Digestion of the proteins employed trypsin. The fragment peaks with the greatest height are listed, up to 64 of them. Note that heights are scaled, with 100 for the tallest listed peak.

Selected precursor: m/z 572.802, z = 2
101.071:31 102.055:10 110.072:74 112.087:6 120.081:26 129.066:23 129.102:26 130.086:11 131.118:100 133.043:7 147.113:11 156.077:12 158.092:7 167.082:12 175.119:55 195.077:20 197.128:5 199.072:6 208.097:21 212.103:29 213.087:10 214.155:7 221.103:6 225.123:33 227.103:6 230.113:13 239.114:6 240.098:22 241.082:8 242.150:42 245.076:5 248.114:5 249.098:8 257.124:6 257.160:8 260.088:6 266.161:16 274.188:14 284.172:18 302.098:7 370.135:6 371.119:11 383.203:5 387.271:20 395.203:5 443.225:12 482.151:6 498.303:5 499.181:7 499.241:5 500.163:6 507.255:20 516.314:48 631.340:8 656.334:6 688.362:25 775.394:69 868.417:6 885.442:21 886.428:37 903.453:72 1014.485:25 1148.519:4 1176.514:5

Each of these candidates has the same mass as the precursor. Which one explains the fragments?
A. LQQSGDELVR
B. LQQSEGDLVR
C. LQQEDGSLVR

Choose A, LQQSGDELVR.

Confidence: near certain
Identified fragments: immonium Q 101.071 | immonium E 102.055 | immonium R-NH3 112.087 | y1-NH3 158.092 | y1 175.119 | a2 214.155 | b2-NH3 225.123 | b2 242.150 | int(DE) 245.076 | int(QQ) 257.124 | y2-NH3 257.160 | int(SGD) 260.088 | y2 274.188 | int(GDE) 302.098 | y3 387.271 | y8-H2O(2+) 443.225 | y4-H2O 498.303 | y9-H2O(2+) 507.255 | y4 516.314 | y5 631.340 | y6 688.362 | y7 775.394 | y8-H2O 885.442 | y8-NH3 886.428 | y8 903.453 | y9-NH3 1014.485